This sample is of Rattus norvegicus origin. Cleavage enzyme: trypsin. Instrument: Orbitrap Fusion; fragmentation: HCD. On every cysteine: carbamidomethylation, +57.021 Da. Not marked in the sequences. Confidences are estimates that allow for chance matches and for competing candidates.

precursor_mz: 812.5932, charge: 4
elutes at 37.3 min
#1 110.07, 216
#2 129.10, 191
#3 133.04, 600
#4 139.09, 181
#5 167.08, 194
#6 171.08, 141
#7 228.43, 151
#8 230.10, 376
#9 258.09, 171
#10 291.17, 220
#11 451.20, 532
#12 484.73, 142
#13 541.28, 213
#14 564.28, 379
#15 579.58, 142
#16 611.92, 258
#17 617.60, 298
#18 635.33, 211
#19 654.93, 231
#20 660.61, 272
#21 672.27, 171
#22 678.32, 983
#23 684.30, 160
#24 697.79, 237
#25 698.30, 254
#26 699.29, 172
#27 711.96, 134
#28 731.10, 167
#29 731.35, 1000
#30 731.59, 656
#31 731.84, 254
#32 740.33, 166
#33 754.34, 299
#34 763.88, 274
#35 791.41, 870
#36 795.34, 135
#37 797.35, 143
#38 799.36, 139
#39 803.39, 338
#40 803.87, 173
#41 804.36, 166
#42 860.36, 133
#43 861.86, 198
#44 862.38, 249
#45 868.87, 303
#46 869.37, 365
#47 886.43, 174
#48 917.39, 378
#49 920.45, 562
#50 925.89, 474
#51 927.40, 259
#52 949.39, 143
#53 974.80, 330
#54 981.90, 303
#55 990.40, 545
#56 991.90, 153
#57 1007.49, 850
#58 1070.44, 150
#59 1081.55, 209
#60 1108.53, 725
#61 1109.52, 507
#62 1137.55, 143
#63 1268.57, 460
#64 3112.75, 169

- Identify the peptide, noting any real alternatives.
  CPPGFTQHHTACIDNNECTSEINLCGSK
Assignment confidence: near certain
Runners-up: none in contention

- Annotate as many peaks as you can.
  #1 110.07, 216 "Imm-H"
#2 129.10, 191 "y1-H2O"
#3 133.04, 600 "a1"
#4 139.09, 181 "n/a"
#5 167.08, 194 "n/a"
#6 171.08, 141 "n/a"
#7 228.43, 151 "n/a"
#8 230.10, 376 "a2"
#9 258.09, 171 "b2"
#10 291.17, 220 "y3"
#11 451.20, 532 "y4"
#12 484.73, 142 "n/a"
#13 541.28, 213 "n/a"
#14 564.28, 379 "y5"
#15 579.58, 142 "b15^3+"
#16 611.92, 258 "n/a"
#17 617.60, 298 "b16^3+"
#18 635.33, 211 "n/a"
#19 654.93, 231 "n/a"
#20 660.61, 272 "b17^3+"
#21 672.27, 171 "n/a"
#22 678.32, 983 "y6"
#23 684.30, 160 "n/a"
#24 697.79, 237 "b12^2+"
#25 698.30, 254 "b12^2+ isotope"
#26 699.29, 172 "n/a"
#27 711.96, 134 "n/a"
#28 731.10, 167 "n/a"
#29 731.35, 1000 "n/a"
#30 731.59, 656 "n/a"
#31 731.84, 254 "n/a"
#32 740.33, 166 "n/a"
#33 754.34, 299 "b13^2+"
#34 763.88, 274 "n/a"
#35 791.41, 870 "y7"
#36 795.34, 135 "n/a"
#37 797.35, 143 "n/a"
#38 799.36, 139 "n/a"
#39 803.39, 338 "n/a"
#40 803.87, 173 "n/a"
#41 804.36, 166 "y14-H2O^2+"
#42 860.36, 133 "b15-NH3^2+"
#43 861.86, 198 "y15-H2O^2+"
#44 862.38, 249 "n/a"
#45 868.87, 303 "b15^2+"
#46 869.37, 365 "b15^2+ isotope"
#47 886.43, 174 "n/a"
#48 917.39, 378 "b16-NH3^2+"
#49 920.45, 562 "y8"
#50 925.89, 474 "b16^2+"
#51 927.40, 259 "y16^2+"
#52 949.39, 143 "n/a"
#53 974.80, 330 "n/a"
#54 981.90, 303 "b17-NH3^2+"
#55 990.40, 545 "b17^2+"
#56 991.90, 153 "n/a"
#57 1007.49, 850 "y9"
#58 1070.44, 150 "b18^2+"
#59 1081.55, 209 "n/a"
#60 1108.53, 725 "y10"
#61 1109.52, 507 "n/a"
#62 1137.55, 143 "n/a"
#63 1268.57, 460 "y11"
#64 3112.75, 169 "n/a"